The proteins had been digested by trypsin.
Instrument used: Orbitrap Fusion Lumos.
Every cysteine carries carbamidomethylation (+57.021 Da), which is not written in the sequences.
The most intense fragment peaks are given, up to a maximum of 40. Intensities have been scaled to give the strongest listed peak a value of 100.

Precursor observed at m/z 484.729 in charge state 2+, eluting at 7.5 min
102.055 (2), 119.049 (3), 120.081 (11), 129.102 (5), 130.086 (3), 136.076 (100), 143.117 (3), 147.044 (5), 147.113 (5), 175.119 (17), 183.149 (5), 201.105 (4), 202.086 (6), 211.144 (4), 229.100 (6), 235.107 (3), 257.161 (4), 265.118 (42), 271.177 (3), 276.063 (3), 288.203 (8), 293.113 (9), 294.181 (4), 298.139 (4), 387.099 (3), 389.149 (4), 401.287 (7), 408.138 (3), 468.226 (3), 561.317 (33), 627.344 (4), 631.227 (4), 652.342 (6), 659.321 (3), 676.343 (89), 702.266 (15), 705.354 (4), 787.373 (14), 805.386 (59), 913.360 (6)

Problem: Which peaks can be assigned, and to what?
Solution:
102.055  E immonium
136.076  Y immonium
175.119  y1
265.118  a2
271.177  y2-NH3
276.063  internal-DC
288.203  y2
293.113  b2
389.149  internal-DCL
401.287  y3
408.138  b3
561.317  y4
659.321  y5-NH3
676.343  y5
787.373  y6-H2O
805.386  y6

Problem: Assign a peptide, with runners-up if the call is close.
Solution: YEDCLIR [near certain]

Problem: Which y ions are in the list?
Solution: y1, y2, y3, y4, y5 and y6.

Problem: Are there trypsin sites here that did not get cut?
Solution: Missed sites: 0.